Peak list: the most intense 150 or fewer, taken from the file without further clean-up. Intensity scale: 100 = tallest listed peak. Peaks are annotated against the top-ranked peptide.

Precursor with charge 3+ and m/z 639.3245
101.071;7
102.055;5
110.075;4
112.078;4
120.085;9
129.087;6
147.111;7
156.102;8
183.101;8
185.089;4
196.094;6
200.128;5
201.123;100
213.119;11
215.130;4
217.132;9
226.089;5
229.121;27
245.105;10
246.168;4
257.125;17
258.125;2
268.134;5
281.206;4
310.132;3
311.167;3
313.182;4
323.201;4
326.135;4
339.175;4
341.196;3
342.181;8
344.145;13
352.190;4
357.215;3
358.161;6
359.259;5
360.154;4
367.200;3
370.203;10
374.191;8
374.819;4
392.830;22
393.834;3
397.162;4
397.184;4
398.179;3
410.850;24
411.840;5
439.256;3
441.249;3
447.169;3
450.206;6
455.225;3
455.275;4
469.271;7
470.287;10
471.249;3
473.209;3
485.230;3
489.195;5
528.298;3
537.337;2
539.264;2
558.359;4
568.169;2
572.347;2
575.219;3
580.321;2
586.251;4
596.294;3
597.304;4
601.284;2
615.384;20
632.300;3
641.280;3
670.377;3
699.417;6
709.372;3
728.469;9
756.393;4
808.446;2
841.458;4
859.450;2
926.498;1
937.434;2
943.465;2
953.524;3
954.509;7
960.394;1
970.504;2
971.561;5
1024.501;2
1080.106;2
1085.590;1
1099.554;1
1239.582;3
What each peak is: 147.11 -> y1 +K; 359.26 -> y3 +LV; 558.36 -> y5 +AQ; 615.38 -> y6 +G; 728.47 -> y7 +L; 971.56 -> y9 +EN; 229.12 -> b2 +DI; 344.15 -> b3 +D; 953.52 -> y9-H2O; 954.51 -> y9-NH3; 326.14 -> b3-H2O; 201.12 -> a2; 257.13 -> internal GAQ; 358.16 -> internal DLE; 360.15 -> internal DPF; 471.25 -> internal IDLE; 489.20 -> internal EDPF; 101.07 -> imm(Q); 102.06 -> imm(E)
Top candidate: DIDLEDPFENLGAQLVK (99%)
Elemental formula: C85H134N20O30 | Calculated monoisotopic mass: 1914.9575 Da | Intensity explained: 41% | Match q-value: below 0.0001 | From protein: Chaperonin GroEL 1 (groEL1, Q8NSS0) | Location: 58-74 | Species: Corynebacterium glutamicum | Stretches of unproven order: D1-I2, L4-F8, E9-N10, A13-Q14, L15-V16

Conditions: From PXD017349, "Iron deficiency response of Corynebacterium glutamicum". The biological material was derived from Corynebacterium glutamicum ATCC 13032. Experimental condition: strain: ATCC 13032; genotype: wild type; material: cells; medium: glucose minimal medium; time: late exponential phase; treatment: regular iron; dose: 36 µM iron. For digestion, trypsin was used. MS used: TripleTOF 6600.